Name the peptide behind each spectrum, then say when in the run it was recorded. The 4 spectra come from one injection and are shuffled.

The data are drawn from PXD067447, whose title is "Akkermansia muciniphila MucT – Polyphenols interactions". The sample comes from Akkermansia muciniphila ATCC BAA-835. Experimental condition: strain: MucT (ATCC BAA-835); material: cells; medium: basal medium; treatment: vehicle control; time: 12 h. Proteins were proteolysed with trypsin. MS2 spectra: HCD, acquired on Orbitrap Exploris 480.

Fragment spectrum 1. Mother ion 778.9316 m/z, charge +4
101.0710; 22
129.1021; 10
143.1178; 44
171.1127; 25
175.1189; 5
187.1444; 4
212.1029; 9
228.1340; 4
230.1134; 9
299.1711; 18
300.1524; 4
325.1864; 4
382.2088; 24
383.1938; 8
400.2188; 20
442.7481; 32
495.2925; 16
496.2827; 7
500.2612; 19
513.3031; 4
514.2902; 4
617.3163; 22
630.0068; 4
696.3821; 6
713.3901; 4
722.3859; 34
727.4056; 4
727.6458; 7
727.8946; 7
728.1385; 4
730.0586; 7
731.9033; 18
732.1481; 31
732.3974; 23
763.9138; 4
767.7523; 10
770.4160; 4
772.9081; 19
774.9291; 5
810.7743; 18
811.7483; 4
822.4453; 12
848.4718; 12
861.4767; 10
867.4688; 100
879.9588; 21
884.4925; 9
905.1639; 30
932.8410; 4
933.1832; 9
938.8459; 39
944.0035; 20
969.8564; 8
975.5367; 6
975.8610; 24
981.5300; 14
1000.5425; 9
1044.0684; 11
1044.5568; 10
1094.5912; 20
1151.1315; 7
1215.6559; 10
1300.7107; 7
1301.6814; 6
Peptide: AVQTIGIEITSIKDVTPIPHN[Deamidated]GCRPPKAR
Reliability: near certain, 98%
What each peak is: {"867.4688": "y(24)³⁺", "143.1178": "a(2)", "938.8459": "y(26)³⁺", "722.3859": "y(13)²⁺", "442.7481": "y(8)²⁺", "905.1639": "y(25)³⁺", "171.1127": "b(2)", "382.2088": "b(4)-H2O", "617.3163": "y(11)²⁺", "101.0710": "imm Q", "879.9588": "y(16)²⁺", "400.2188": "b(4)", "944.0035": "y(17)²⁺", "1094.5912": "y(20)²⁺", "772.9081": "y(14)²⁺", "500.2612": "y(9)²⁺", "299.1711": "b(3)", "810.7743": "y(22)³⁺", "495.2925": "b(5)-H2O", "981.5300": "y(27)³⁺", "822.4453": "y(15)²⁺", "848.4718": "y(23)³⁺", "1044.0684": "y(19)²⁺", "1215.6559": "y(22)²⁺", "767.7523": "y(21)³⁺", "212.1029": "internal-QT-H2O", "230.1134": "internal-QT", "884.4925": "y(8)", "1000.5425": "y(18)²⁺", "383.1938": "b(4)-NH3", "1300.7107": "y(24)²⁺", "730.0586": "y(20)³⁺", "496.2827": "b(5)-NH3", "1151.1315": "y(21)²⁺", "696.3821": "y(19)³⁺", "175.1189": "y(1)", "763.9138": "y(14)-H2O²⁺", "228.1340": "internal-VQ", "513.3031": "b(5)"}
Retention time: 29.2 min

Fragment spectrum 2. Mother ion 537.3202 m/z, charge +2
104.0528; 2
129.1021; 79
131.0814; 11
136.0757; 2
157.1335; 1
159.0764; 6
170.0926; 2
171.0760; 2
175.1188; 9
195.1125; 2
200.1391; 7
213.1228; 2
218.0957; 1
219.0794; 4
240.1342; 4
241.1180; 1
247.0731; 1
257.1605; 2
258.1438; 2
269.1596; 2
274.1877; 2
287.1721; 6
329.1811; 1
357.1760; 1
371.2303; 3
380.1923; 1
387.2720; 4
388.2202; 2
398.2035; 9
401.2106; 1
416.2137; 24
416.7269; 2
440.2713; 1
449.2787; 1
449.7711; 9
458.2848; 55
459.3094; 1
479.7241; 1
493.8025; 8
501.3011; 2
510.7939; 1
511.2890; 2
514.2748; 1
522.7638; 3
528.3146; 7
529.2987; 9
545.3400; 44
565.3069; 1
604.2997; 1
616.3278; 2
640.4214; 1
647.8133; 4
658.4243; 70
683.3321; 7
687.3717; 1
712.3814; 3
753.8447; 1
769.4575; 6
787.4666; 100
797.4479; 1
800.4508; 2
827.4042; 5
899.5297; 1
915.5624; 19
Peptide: SAKELSALVR
Reliability: near certain, 99%
What each peak is: {"787.4666": "y(7)", "658.4243": "y(6)", "458.2848": "y(8)²⁺", "545.3400": "y(5)", "416.2137": "b(4)", "915.5624": "y(8)", "131.0814": "a(2)", "449.7711": "y(8)-NH3²⁺", "175.1188": "y(1)", "529.2987": "b(5)", "398.2035": "b(4)-H2O", "493.8025": "y(9)²⁺", "528.3146": "prec-H2O²⁺", "200.1391": "internal-AK", "287.1721": "b(3)", "769.4575": "y(7)-H2O", "159.0764": "b(2)", "240.1342": "internal-KE-H2O", "387.2720": "y(3)", "371.2303": "internal-KEL", "511.2890": "b(5)-H2O", "274.1877": "y(2)", "269.1596": "b(3)-H2O", "800.4508": "b(8)", "258.1438": "internal-KE", "388.2202": "a(4)", "501.3011": "a(5)", "257.1605": "y(2)-NH3", "616.3278": "b(6)", "449.2787": "y(8)-H2O²⁺", "329.1811": "internal-AKE", "687.3717": "b(7)"}
Retention time: 26.9 min

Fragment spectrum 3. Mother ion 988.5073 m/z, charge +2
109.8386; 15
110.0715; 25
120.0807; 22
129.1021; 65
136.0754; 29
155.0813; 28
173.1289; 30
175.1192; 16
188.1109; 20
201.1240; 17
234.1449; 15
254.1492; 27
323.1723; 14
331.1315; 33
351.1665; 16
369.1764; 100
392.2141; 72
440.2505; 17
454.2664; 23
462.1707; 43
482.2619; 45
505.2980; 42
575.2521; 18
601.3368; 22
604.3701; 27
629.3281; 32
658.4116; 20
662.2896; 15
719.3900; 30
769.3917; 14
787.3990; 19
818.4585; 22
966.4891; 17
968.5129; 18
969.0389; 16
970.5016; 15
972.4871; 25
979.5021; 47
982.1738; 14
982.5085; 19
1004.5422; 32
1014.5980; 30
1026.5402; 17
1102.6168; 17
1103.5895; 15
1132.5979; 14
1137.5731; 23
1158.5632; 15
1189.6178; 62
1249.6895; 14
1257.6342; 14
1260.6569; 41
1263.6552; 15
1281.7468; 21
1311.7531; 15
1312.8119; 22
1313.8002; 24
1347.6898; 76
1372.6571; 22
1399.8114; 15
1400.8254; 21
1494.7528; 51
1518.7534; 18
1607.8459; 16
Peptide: PGVDLFSAGQWVDVIGTSK
Reliability: near certain, 99%
What each peak is: {"369.1764": "b(4)", "1347.6898": "y(13)", "392.2141": "y(4)", "129.1021": "y(1)-H2O", "1189.6178": "y(11)", "1494.7528": "y(14)", "979.5021": "prec-H2O²⁺", "482.2619": "b(5)", "505.2980": "y(5)", "1260.6569": "y(12)", "629.3281": "b(6)", "1004.5422": "y(9)", "719.3900": "y(7)", "155.0813": "b(2)", "604.3701": "y(6)", "254.1492": "b(3)", "972.4871": "b(10)", "454.2664": "a(5)", "120.0807": "imm F", "818.4585": "y(8)", "601.3368": "a(6)", "1372.6571": "b(13)", "787.3990": "b(8)", "1607.8459": "y(15)", "351.1665": "b(4)-H2O", "234.1449": "y(2)", "1158.5632": "b(11)", "1132.5979": "y(10)", "769.3917": "b(8)-H2O", "1257.6342": "b(12)"}
Retention time: 47.7 min

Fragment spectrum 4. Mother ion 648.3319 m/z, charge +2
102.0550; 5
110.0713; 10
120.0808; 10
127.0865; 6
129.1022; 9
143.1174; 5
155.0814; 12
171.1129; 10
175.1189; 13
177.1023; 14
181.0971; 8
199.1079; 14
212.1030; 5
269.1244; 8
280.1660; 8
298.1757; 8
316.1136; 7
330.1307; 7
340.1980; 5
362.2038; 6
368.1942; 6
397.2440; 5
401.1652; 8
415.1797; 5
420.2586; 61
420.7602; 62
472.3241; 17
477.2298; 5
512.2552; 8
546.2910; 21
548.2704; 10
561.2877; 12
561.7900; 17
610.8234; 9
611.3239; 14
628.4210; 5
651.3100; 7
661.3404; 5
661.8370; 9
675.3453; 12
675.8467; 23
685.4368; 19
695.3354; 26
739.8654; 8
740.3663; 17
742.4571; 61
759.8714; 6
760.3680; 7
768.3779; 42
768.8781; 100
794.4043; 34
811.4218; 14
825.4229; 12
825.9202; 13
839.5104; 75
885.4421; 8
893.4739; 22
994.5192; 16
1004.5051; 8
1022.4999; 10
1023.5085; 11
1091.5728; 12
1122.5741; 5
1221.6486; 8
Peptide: GFPTVVFADASGK
Reliability: very likely, 90%
What each peak is: {"794.4043": "y(8)", "695.3354": "y(7)", "893.4739": "y(9)", "546.2910": "y(11)²⁺", "994.5192": "y(10)", "177.1023": "a(2)", "1091.5728": "y(11)", "120.0808": "imm F", "548.2704": "y(6)", "610.8234": "y(12)-H2O²⁺", "129.1022": "y(1)-H2O", "362.2038": "y(4)", "477.2298": "y(5)"}
Retention time: 32.9 min